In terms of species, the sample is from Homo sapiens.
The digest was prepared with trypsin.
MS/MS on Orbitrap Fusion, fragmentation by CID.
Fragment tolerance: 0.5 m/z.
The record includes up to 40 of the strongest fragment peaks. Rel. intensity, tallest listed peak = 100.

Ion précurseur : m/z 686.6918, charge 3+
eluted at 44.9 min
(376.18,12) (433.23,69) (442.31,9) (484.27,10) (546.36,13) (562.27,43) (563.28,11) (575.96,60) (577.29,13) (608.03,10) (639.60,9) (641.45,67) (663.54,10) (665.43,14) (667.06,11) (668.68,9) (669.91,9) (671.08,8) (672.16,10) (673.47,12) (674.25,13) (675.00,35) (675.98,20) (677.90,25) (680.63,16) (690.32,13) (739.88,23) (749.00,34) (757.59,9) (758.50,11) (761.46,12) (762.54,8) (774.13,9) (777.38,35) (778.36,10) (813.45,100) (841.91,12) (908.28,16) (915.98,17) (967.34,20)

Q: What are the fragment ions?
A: 376.18 y1; 433.23 y2; 484.27 b6²⁺; 546.36 y7²⁺; 562.27 y3; 563.28 y3 iso1; 577.29 b7²⁺; 641.45 b8²⁺; 680.63 precursor-H2O³⁺; 690.32 y4; 739.88 b10-H2O²⁺; 749.00 b10²⁺; 777.38 y5; 778.36 y5 iso1; 813.45 b11²⁺; 841.91 b12²⁺

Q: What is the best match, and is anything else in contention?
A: [+229.1629]-HIQETEWQSQEGK[+229.1629]
Probability: 0.99

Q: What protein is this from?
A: SPARC-like protein 1 (SPARCL1, Q14515), residues 287 to 299.

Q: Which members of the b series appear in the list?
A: b6, b7, b8, b10, b11 and b12.